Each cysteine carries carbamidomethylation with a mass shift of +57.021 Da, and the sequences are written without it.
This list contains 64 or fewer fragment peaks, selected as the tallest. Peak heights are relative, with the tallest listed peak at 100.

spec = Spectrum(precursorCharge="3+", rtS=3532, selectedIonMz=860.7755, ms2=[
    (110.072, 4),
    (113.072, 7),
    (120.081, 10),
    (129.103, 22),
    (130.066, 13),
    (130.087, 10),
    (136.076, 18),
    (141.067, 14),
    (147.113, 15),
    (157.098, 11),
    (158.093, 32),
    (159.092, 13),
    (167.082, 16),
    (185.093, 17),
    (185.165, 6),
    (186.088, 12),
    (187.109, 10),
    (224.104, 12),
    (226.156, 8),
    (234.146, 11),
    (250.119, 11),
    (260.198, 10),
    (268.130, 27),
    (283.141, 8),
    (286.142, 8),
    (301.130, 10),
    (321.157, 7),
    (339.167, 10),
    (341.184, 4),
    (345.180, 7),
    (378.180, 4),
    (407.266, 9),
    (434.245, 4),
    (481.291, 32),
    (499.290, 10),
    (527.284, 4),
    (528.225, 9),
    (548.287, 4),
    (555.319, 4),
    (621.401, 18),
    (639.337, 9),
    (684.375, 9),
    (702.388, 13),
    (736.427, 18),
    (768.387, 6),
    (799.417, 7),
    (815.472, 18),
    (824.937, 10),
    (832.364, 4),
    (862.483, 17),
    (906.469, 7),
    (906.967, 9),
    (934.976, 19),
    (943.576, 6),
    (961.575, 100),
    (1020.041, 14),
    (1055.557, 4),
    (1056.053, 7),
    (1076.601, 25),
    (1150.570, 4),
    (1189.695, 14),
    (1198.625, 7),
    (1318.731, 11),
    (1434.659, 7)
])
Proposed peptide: NAPSTAGLGYGSWEIDPKDLTFLK
Confidence in the match: very high, 99%
Precursor error: +5.4 ppm
Matched intensity: 69%
Bond coverage: 16 of 23
Protein: Tyrosine-protein kinase BTK (BTK, Q06187)
Position in protein: 383-406
Organism: Homo sapiens
Stretches of unproven order: N1-A2, S4-T5, G7-L8, G11-W13, P17-K18, L20-T21
Annotated peaks:
- 147.113: y1
- 260.198: y2
- 407.266: y3
- 621.401: y5
- 736.427: y6
- 961.575: y8
- 481.291: y8^2
- 1076.601: y9
- 1189.695: y10
- 1318.731: y11
- 824.937: y14^2
- 906.469: y15^2
- 934.976: y16^2
- 1020.041: y18^2
- 1055.557: y19^2
- 186.088: b2
- 283.141: b3
- 129.103: y1-H2O
- 130.087: y1-NH3
- 158.093: a2
- 157.098: int(PS-CO)
- 167.082: int(PS-H2O)
- 185.093: int(PS)
- 226.156: int(PK)
- 268.130: int(PST-H2O)
- 286.142: int(PST)
- 341.184: int(DPK)
- 527.284: int(PSTAGL)
- 555.319: int(PKDLT)
- 702.388: int(PKDLTF)
- 120.081: imm F
- 136.076: imm Y
- 159.092: imm W
- 906.967: y15^2 13C
- 1056.053: y19^2 13C

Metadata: Sample source (organism): Homo sapiens. Proteins were cut into peptides with trypsin. For these spectra the fragmentation method was HCD.